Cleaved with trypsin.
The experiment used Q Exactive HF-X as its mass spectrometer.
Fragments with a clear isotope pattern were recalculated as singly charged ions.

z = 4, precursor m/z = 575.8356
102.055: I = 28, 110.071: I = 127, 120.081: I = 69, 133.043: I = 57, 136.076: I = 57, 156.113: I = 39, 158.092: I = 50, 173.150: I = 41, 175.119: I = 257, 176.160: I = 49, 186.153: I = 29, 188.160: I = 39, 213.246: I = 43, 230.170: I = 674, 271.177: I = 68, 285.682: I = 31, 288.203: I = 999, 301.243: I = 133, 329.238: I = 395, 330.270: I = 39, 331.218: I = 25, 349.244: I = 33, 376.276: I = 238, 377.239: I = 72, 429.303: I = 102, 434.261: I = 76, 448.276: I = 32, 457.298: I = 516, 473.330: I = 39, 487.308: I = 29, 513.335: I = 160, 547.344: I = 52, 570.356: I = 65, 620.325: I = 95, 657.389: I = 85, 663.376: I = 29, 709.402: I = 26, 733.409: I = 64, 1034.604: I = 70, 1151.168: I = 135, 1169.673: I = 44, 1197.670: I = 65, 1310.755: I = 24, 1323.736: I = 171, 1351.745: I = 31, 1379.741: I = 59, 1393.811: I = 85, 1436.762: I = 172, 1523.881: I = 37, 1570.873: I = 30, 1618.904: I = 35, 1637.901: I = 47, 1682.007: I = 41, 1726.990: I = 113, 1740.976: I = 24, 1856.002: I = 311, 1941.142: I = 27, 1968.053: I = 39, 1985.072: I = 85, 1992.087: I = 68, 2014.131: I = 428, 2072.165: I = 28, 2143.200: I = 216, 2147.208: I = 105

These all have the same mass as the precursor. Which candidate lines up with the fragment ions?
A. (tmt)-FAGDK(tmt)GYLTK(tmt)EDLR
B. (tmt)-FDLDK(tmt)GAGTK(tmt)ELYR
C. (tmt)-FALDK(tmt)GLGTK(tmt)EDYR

Answer: A, (tmt)-FAGDK(tmt)GYLTK(tmt)EDLR.

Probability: 0.99
Labelled peaks:
288.203 → y(2)
230.170 → intact tag
175.119 → y(1)
1323.736 → y(9)
620.325 → b(4)
377.239 → b(1)
1034.604 → b(6)
120.081 → immonium F
271.177 → y(2)-NH3
1197.670 → b(7)
136.076 → immonium Y
158.092 → y(1)-NH3
1169.673 → a(7)
349.244 → a(1)
448.276 → b(2)
102.055 → immonium E
709.402 → b(13) 3+
1310.755 → b(8)